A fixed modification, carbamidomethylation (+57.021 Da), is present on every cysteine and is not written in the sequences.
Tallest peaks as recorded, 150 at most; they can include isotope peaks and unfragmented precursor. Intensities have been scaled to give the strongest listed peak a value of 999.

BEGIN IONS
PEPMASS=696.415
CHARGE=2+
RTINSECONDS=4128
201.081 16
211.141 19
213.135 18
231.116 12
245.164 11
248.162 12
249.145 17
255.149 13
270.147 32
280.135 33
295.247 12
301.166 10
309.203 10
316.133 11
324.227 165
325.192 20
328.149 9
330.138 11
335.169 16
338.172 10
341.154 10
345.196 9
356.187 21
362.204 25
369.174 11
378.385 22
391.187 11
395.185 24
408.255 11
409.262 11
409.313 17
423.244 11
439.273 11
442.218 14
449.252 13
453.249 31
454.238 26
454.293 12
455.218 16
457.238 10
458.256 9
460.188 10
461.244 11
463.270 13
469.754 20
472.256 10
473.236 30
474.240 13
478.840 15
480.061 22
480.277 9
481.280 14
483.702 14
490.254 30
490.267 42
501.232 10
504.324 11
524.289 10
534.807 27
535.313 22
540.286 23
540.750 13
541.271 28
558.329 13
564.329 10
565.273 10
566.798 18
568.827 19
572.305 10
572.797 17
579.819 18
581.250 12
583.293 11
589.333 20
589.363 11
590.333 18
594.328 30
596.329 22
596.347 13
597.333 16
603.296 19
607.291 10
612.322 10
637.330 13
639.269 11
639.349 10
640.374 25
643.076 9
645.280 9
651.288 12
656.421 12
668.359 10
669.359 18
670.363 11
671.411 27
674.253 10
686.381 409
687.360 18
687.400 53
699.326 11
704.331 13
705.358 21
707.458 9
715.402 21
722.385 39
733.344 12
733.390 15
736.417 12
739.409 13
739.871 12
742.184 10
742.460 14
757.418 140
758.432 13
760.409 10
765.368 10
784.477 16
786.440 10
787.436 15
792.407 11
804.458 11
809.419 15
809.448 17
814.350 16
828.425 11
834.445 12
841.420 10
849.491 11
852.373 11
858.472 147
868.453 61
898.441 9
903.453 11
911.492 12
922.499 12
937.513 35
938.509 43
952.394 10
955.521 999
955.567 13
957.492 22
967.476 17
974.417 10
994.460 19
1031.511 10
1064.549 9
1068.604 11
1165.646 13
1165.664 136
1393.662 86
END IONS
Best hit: LLPLPTAPVQQSK, confident
Calculated monoisotopic mass: 1390.8184 Da; Explained intensity: 57%; Cleavages seen: 9 of 12; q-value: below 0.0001; Protein's organism: Schizosaccharomyces pombe; Order not shown by the fragments: Q11-K13
Annotated peaks:
y3	362.204
y4	490.267
y5	589.333
y6	686.381
y7	757.418
y8	858.472
y9	955.521
y10	1068.604
y10(2+)	534.807
y11	1165.664
b3	324.227
y4-H2O	472.256
y4-NH3	473.236
y5-NH3	572.305
y6-NH3	669.359
y7-H2O	739.409
y9-H2O	937.513
y9-NH3	938.509
y9-NH3(2+)	469.754
precursor-H2O(2+)	687.400
int(PTA)	270.147
int(PVQQ)	453.249
int(PTAPVQ)	594.328
y4-NH3 M+1	474.240
y10(2+) M+1	535.313
y6-NH3 M+1	670.363

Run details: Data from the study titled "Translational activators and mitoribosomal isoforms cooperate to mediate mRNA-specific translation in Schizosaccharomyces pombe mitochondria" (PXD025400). The sample under study is from Schizosaccharomyces pombe 927. Conditions of this sample: material: mitochondria; extract: anti-cMyc immunoprecipitate. The enzyme used for digestion was trypsin. The instrument in this experiment was timsTOF Pro.